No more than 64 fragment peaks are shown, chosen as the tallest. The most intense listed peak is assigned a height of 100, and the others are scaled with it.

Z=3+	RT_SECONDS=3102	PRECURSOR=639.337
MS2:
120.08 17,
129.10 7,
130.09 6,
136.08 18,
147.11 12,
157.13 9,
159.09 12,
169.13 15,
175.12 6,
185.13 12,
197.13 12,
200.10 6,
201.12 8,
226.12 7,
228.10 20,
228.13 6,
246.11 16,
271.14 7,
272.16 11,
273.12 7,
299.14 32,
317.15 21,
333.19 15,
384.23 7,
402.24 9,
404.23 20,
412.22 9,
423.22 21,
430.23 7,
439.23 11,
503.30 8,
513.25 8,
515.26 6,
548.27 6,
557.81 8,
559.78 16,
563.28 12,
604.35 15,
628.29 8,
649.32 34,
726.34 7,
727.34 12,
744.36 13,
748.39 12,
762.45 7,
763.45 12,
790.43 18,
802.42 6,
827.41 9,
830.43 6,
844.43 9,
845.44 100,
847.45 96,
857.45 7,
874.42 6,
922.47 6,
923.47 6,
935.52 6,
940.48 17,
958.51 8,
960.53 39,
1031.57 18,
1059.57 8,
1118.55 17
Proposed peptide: LATQSNEITIPVTFESR[Label:13C(6)15N(4)]
Certainty: 0.99
Modifications: a heavy SILAC label on R17
Calculated monoisotopic mass: 1914.9926 Da
Backbone bonds with an ion: 8 of 16
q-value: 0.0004
Protein match: Heat shock protein beta-1 (HSPB1, P04792)
Position in protein: 172-188
Organism: Homo sapiens
Measured neutral mass: 1914.989 Da
Order not shown by the fragments: L1-A2, T3-E7, T9-I10, F14-E15, S16-R17
Peaks accounted for: 120.08 = F immonium | 157.13 = a(2) | 185.13 = b(2) | 272.16 = y(2) | 299.14 = internal-TQS-H2O | 317.15 = internal-TQS | 423.22 = y(7)++ | 548.27 = y(4) | 649.32 = y(5) | 726.34 = b(7)-H2O | 744.36 = b(7) | 748.39 = y(6) | 845.44 = y(7) | 857.45 = b(8) | 940.48 = b(9)-H2O | 958.51 = precursor++ | 1059.57 = y(9)

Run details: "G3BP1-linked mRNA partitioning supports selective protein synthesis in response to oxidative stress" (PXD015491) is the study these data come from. The sample material stems from Homo sapiens. Conditions of this sample: strain: PC-3; material: cells; extract: streptavidin pull-down of APEX-biotinylated proteins; silac mix: light empty-vector APEX control and heavy APEX-G3BP1. Proteins were digested with trypsin. Fragmentation by HCD; spectra measured on Orbitrap Fusion Lumos.